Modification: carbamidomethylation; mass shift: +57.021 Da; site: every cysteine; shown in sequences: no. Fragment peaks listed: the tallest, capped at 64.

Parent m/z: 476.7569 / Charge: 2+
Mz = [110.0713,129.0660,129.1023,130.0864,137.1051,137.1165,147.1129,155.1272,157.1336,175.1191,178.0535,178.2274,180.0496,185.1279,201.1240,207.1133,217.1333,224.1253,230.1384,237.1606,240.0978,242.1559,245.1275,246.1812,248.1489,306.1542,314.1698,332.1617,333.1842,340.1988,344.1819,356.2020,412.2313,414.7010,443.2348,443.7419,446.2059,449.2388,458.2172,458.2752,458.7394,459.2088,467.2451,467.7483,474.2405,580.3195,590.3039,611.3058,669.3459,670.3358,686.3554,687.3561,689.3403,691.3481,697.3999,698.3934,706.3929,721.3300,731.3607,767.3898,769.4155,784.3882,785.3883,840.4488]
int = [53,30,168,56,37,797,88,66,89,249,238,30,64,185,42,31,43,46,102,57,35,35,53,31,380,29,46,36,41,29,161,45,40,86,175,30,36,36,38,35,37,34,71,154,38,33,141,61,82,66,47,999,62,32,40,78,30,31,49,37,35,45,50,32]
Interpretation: EK[Label:13C(6)15N(2)]PFSNSK[Label:13C(6)15N(2)] [99%]
Modified residues: a heavy SILAC label on K2 and a heavy SILAC label on K8 | Chemical formula: C29[13C]12H65N7[15N]4O14 | Precursor mass error: -0.4 ppm | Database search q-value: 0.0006 | Protein: Nuclear autoantigen Sp-100 (SP100, P23497) | Residues: 299-306 | Residues whose order the peaks leave open: E1-K2, N6-S7
Matched peaks: y1-H2O+ = 137.1165, y1+ = 155.1272, b2-H2O+ = 248.1489, PFS internal = 332.1617, y6++ = 344.1819, y3+ = 356.2020, y4+ = 443.2348, PFSN internal = 446.2059, precursor-H2O++ = 467.7483, y5+ = 590.3039, y6-H2O+ = 669.3459, y6-NH3+ = 670.3358, y6+ = 687.3561

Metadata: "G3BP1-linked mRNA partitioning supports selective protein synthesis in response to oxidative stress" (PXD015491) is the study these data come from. Origin (species): Homo sapiens. The study asks how the stress granule nucleator G3BP1 partitions mRNAs and proteins under arsenite-induced oxidative stress in prostate cancer PC-3 cells. For proteomics, APEX proximity labelling compared heavy SILAC cells expressing APEX-G3BP1 with light SILAC cells expressing empty APEX vector, with or without arsenite. Biotinylated proteins were pulled down with streptavidin and the light and heavy samples were mixed per run. Recorded for this sample: strain: PC-3; material: cells; extract: streptavidin pull-down of APEX-biotinylated proteins; silac mix: light empty-vector APEX control and heavy APEX-G3BP1. Protease for the digest: trypsin. The fragmentation method was HCD, and the measurements were made on Orbitrap Fusion Lumos.